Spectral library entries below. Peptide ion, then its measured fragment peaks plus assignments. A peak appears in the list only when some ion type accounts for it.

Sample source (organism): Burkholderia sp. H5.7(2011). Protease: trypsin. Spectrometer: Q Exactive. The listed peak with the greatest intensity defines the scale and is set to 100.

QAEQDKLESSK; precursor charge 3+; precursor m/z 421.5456
101.071 12 a1
101.108 5 K immonium
102.055 23 E immonium
129.103 100 y1-H2O
130.087 18 y1-NH3
147.113 26 y1
182.093 7 b2-H2O
183.077 16 b2-NH3
216.136 5 y2-H2O
234.145 12 y2
311.136 7 b3-H2O
312.119 5 b3-NH3
346.203 7 y6++
403.717 9 y7++
415.543 26 precursor-H2O+++
432.210 14 y4-H2O
439.195 6 b4-H2O
450.222 28 y4
458.742 12 y8-H2O++
459.234 23 y8-NH3++
523.263 21 y9-H2O++
532.268 6 y9++
545.297 10 y5-H2O
554.221 11 b5-H2O
563.304 28 y5
567.785 6 y10++
806.424 6 y7
Match confidence: 99%

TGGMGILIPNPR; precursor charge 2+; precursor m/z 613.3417
86.097 56 L/I immonium
104.053 11 M immonium
143.118 12 internal GI-CO
159.077 16 b2
171.113 5 internal GI
175.121 13 y1
216.098 51 b3
246.089 5 internal GGM
255.145 15 y2-NH3
272.172 12 y2
303.114 6 internal GGMG
386.149 18 b5-H2O
404.160 11 b5
466.241 13 y4-NH3
483.268 86 y4
489.250 13 a6
499.229 11 b6-H2O
517.244 9 b6
596.352 41 y5
709.437 100 y6
822.524 15 y7
879.542 61 y8
Match confidence: 99%

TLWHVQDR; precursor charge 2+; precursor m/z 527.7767
74.061 26 a1
84.045 11 Q-NH3 immonium
86.097 54 L/I immonium
88.040 7 D immonium
101.072 15 Q immonium
110.072 41 H immonium
112.087 11 R-NH3 immonium
157.108 3 y1-H2O
158.093 10 y1-NH3
159.092 94 W immonium
175.119 71 y1
187.144 100 a2
215.140 21 b2
228.135 16 internal VQ
296.152 5 internal WH-CO
324.145 23 internal WH
327.670 61 y5++
412.196 37 y6-NH3++
418.203 27 y3
420.710 35 y6++
423.215 12 internal WHV
477.250 5 y7++
517.273 68 y4
538.274 3 b4
654.333 87 y5
840.412 62 y6
Match confidence: 99%

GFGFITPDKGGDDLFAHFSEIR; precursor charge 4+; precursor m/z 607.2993
175.119 4 y1
177.101 100 a2
187.144 7 internal IT-CO
205.097 23 b2
215.139 7 internal IT
262.118 8 b3
288.202 10 y2
318.181 5 internal GFI
394.706 10 y6++
504.274 9 y4
601.958 19 y16+++
635.642 18 y17+++
651.347 16 y5
673.341 5 y18+++
732.340 7 y13++
788.400 20 y6
796.396 7 y14++
859.438 17 y7
902.432 25 y16++
Match confidence: 99%